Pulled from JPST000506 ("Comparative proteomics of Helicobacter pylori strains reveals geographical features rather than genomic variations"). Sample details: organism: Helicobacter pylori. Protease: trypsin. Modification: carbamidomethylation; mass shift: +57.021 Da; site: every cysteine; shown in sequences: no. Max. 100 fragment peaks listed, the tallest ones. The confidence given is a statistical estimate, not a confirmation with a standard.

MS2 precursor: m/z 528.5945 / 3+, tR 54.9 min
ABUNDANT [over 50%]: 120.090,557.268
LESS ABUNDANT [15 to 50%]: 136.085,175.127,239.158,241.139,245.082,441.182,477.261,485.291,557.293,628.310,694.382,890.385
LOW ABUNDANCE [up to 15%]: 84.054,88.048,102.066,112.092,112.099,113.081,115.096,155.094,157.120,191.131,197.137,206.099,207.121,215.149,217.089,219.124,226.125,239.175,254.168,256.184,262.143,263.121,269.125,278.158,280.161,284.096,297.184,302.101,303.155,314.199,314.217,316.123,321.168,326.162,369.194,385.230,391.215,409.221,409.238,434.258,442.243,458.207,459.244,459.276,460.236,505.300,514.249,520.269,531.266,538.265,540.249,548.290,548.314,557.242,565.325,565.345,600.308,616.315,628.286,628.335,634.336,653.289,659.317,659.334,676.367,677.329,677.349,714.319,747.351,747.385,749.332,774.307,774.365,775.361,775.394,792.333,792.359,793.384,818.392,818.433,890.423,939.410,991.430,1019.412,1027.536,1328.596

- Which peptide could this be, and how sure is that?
  VREGDAFDEAYRR
Confidence: confident, 99%
Close rivals: none

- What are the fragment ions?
  b5 557.27 | b8 890.39 | b6 628.31 | y3-NH3 477.26 | y4-NH3 548.29 | y6-NH3 792.36 | a7 747.39 | y8(2+) 514.25 | a6 600.31 | y5-NH3 677.33 | y2-NH3 314.20 | y11 1328.60 | b7 775.36 | b5-NH3 540.25 | y4 565.33 | int EGD 302.10 | b4 442.24

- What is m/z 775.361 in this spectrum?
  m/z 775.361 is identified as b7, representing the first 7 residues (VREGDAF), charge 1+.